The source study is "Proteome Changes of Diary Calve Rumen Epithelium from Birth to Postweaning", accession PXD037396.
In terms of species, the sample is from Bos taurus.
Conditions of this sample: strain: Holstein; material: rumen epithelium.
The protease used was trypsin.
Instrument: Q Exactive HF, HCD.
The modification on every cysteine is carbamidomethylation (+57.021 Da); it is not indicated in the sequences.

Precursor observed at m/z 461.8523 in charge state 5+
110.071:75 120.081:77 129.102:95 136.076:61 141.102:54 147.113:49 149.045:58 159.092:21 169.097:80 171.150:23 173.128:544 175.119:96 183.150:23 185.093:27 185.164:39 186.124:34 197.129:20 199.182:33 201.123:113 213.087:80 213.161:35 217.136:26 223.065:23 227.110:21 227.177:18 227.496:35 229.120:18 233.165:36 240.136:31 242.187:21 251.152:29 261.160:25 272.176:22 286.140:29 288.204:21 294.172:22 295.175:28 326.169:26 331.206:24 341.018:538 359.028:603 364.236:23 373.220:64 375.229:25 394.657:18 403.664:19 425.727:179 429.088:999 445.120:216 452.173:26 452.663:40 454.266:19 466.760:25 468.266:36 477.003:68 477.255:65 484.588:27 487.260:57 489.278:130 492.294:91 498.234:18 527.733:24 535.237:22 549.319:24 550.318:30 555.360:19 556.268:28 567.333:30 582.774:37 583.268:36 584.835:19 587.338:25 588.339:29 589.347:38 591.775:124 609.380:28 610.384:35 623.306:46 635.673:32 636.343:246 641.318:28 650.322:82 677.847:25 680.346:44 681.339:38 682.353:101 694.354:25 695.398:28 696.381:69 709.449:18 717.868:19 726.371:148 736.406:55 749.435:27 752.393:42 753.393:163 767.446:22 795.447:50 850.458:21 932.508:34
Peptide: TVSLPDLKPGTTYHVEVHGVR - 99%
Modified residues: none
Monoisotopic mass: 2304.2226 Da
Precursor error: +1.1 ppm
Cleavages seen: 11 of 20
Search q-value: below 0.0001
From protein: Tenascin XB (TNXB, A0AAA9RSG2)
Residues the ladder does not order: T1-V2, S3-L4, P5-K8, G10-Y13, G19-V20
Peak annotations:
175.119	y1
331.206	y3
468.266	y4
567.333	y5
696.381	y6
795.447	y7
932.508	y8
466.760	y8(2+)
677.847	y12(2+)
726.371	y13(2+)
484.588	y13(3+)
635.673	y17(3+)
201.123	b2
550.318	y5-NH3
717.868	y13-NH3(2+)
173.128	a2
110.071	imm. H
136.076	imm. Y